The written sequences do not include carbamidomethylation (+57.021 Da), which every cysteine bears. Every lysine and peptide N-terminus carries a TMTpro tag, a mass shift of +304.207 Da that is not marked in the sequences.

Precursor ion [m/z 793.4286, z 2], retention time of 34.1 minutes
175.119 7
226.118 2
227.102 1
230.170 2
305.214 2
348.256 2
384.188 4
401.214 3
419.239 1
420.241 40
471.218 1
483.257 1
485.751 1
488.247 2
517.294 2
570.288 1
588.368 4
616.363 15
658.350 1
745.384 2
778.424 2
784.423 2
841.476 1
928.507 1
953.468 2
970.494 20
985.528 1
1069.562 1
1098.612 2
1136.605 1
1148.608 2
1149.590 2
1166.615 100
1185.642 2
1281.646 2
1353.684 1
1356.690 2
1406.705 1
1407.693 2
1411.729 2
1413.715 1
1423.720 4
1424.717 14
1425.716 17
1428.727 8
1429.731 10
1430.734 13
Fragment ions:
m/z 175.119: y1
m/z 401.214: y3
m/z 488.247: y4
m/z 658.350: y6
m/z 745.384: y7
m/z 970.494: y9
m/z 485.751: y9^2
m/z 1069.562: y10
m/z 1166.615: y11
m/z 420.241: b1
m/z 517.294: b2
m/z 616.363: b3
m/z 841.476: b5
m/z 928.507: b6
m/z 985.528: b7
m/z 1098.612: b8
m/z 1185.642: b9
m/z 1411.729: b11
m/z 384.188: y3-NH3
m/z 471.218: y4-NH3
m/z 953.468: y9-NH3
m/z 1148.608: y11-H2O
m/z 1149.590: y11-NH3
m/z 588.368: a3
m/z 784.423: parent-H2O^2
m/z 226.118: int(PQ)
m/z 227.102: int(PE)
m/z 483.257: int(PQSGL)
m/z 570.288: int(PQSGLS)
m/z 305.214: cleaved tag
Proposed peptide: DPVPQSGLSPER (99%)
Molecular formula: C62[13C]7H113N17[15N]2O23 | Mass error: -0.4 ppm | Matched intensity: 73% | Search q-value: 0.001 | Protein: Probable proton-coupled zinc antiporter SLC30A3 (Slc30a3, P97441) | Species: Mus musculus | Neutral mass: 1584.843 Da

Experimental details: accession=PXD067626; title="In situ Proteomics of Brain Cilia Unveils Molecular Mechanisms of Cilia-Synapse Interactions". Sample source (organism): Mus musculus. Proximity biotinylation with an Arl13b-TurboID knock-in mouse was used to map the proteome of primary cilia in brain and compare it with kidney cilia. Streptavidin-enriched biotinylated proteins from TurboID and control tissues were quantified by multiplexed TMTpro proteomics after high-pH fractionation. Conditions of this sample: extract: streptavidin-enriched biotinylated proteins; fraction: fraction 3. The digesting enzyme was trypsin. Fragment ions were generated by HCD.